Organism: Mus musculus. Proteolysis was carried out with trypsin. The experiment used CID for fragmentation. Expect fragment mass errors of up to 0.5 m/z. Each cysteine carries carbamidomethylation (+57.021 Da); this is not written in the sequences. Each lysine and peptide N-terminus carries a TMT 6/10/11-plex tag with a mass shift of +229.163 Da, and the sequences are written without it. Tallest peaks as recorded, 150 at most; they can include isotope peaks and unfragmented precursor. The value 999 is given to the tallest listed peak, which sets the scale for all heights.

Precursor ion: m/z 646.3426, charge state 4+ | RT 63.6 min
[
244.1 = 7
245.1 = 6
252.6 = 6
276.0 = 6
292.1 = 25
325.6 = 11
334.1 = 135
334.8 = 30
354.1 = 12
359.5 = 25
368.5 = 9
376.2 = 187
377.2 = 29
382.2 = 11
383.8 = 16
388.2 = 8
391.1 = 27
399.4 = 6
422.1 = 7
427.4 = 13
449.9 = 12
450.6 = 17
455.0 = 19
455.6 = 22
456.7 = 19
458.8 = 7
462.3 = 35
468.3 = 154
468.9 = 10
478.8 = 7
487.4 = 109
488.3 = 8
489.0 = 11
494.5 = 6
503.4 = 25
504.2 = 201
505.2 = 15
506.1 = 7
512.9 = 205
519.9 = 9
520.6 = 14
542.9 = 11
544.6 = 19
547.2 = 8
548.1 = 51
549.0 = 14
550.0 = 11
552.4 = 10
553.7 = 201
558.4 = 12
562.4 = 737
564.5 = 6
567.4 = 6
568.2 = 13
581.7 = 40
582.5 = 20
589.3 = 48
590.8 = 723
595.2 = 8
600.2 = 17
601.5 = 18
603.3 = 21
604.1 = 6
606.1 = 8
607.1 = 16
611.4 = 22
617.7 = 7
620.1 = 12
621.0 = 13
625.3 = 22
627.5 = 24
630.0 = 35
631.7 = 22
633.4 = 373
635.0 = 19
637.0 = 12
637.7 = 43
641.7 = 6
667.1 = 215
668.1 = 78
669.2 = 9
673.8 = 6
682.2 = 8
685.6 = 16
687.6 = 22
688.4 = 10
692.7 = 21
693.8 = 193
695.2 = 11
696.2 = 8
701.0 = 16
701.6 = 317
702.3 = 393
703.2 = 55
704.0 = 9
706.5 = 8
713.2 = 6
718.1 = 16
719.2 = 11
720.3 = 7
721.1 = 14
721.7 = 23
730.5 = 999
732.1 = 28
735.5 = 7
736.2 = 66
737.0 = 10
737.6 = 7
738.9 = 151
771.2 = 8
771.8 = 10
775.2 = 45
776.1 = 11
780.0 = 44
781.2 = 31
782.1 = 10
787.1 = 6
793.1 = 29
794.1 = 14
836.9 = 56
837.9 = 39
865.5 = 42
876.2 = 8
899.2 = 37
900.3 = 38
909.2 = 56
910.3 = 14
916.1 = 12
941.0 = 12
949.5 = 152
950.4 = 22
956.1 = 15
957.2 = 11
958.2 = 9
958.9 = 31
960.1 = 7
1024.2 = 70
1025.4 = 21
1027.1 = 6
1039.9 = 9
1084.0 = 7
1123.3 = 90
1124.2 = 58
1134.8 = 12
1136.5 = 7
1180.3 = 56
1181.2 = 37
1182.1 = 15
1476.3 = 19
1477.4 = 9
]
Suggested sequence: ESTSFQDVGPQAPVGSVYQK
Posterior probability: 99%
Elemental formula: C109[13C]8H182N26[15N]2O37
Precursor error: -0.7 ppm
Cleavages seen: 9 of 19
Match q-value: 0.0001
Protein's organism: Mus musculus
Observed mass: 2581.341 Da
Stretches of unproven order: E1-Q6, P10-Q11, P13-V17
Fragment annotation:
mz,ion
376.2,y1
504.2,y2
667.1,y3
334.1,y3(2+)
553.7,y8(2+)
589.3,y9(2+)
702.3,y11(2+)
730.5,y12(2+)
780.0,y13(2+)
909.2,b6
1024.2,b7
512.9,b7(2+)
1123.3,b8
562.4,b8(2+)
1180.3,b9
590.8,b9(2+)
738.9,b12(2+)
949.5,b17-H2O(2+)
377.2,y1 isotope
505.2,y2 isotope
668.1,y3 isotope
1124.2,b8 isotope
1181.2,b9 isotope